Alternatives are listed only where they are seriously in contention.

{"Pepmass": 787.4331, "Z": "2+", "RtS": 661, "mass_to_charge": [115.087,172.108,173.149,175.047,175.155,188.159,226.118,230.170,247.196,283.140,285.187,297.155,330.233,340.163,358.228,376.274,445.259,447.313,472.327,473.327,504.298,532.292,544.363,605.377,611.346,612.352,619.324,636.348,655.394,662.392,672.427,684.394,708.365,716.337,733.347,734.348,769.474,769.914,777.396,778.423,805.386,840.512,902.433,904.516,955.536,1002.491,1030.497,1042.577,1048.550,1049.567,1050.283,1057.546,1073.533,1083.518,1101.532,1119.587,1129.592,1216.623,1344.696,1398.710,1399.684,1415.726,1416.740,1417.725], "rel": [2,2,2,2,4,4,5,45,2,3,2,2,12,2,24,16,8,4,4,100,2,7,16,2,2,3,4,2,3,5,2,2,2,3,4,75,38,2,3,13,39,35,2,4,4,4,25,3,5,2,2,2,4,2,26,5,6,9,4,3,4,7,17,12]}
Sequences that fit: {"(tmt)-QSSSDAPQAPK(tmt)": "99%"}
Calculated mass: 1572.8513 Da | Error: +0.2 ppm | Share of listed intensity explained: 81% | Protein: Retinoblastoma-binding protein 5 (RBBP5, Q5ZLX3) | Location: 439-449 | Measured neutral mass: 1572.852 Da | Residues whose order the peaks leave open: none
Annotation: {"473.327": "y2", "734.348": "b5", "230.170": "cleaved tag", "805.386": "b6", "769.474": "y5", "840.512": "y6", "1101.532": "b9", "1030.497": "b8", "358.228": "b1", "544.363": "y3", "376.274": "y1", "778.423": "parent-H2O^2", "330.233": "a1", "1216.623": "y10", "445.259": "b2", "532.292": "b3", "1129.592": "y9", "226.118": "internal PQ", "1073.533": "a9", "619.324": "b4", "955.536": "y7", "777.396": "a6", "716.337": "b5-H2O", "1042.577": "y8", "655.394": "y4-NH3", "1083.518": "b9-H2O", "672.427": "y4", "504.298": "a3", "297.155": "internal APQ", "902.433": "b7"}

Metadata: Species of origin: Gallus gallus. Experimental condition: strain: specific-pathogen-free chicken; material: bursa of Fabricius; fraction: 8. Peptides were generated by digestion with trypsin. For these measurements the instrument was Q Exactive Plus and fragmentation was done by HCD.